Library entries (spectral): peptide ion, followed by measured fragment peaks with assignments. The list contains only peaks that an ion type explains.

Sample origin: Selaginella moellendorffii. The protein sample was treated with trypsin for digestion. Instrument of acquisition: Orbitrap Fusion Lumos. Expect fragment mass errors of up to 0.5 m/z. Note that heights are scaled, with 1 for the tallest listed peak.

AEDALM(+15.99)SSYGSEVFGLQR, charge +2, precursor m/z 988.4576
(473.43,0.46) = y4,
(620.53,1.00) = y5,
(719.68,0.73) = y6,
(803.61,0.31) = b8-18,
(821.77,0.33) = b8,
(848.71,0.34) = y7,
(879.78,0.33) = y16-18^2,
(935.81,0.53) = y8,
(975.71,0.61) = y9-17,
(979.74,0.28) = p-18^2,
(1155.89,0.69) = y10,
(1157.02,0.43) = y10+i,
(1239.68,0.29) = b12-18,
(1242.93,0.77) = y11,
(1244.04,0.27) = y11+i,
(1329.90,0.88) = y12,
(1330.89,0.53) = y12+i,
(1338.87,0.29) = b13-18,
(1356.74,0.69) = b13,
(1477.01,0.52) = y13,
(1486.00,0.40) = b14-18,
(1503.92,0.58) = b14
Match probability: 0.99

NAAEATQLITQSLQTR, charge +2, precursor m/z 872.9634
(517.49,0.18) = y4,
(604.48,0.67) = y5,
(732.57,0.18) = y6,
(781.48,0.17) = b8-18,
(782.58,0.29) = b8-17,
(799.61,0.20) = b8,
(833.54,1.00) = y7,
(834.49,0.29) = y7+i,
(864.27,0.46) = p-18^2,
(895.66,0.20) = b9-17,
(912.76,0.37) = b9,
(913.71,0.16) = b9+i,
(946.81,0.37) = y8,
(1059.86,0.20) = y9,
(1123.79,0.17) = b11-18,
(1141.82,0.56) = b11,
(1142.71,0.18) = b11+i,
(1170.93,0.17) = y10-17,
(1187.96,0.20) = y10,
(1323.98,0.20) = b13-18,
(1470.08,0.21) = b14
Match probability: 0.99

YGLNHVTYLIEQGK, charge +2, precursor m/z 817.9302
(461.39,0.14) = y4,
(557.47,0.09) = a5 or y5-17,
(574.55,0.16) = y5,
(585.40,0.24) = b5,
(651.64,0.20) = y11^2,
(684.58,0.45) = b6,
(687.56,0.18) = y6,
(785.61,0.25) = b7,
(808.88,0.90) = p-18^2,
(850.71,0.25) = y7,
(948.64,0.11) = b8,
(951.73,1.00) = y8,
(952.82,0.22) = y8+i,
(1050.78,0.60) = y9,
(1051.89,0.16) = y9+i,
(1061.83,0.31) = b9,
(1062.75,0.17) = b9+i,
(1174.82,0.44) = b10,
(1175.77,0.19) = b10+i,
(1187.86,0.21) = y10,
(1188.94,0.13) = y10+i,
(1303.90,0.27) = b11,
(1432.04,0.16) = b12
Match probability: 0.99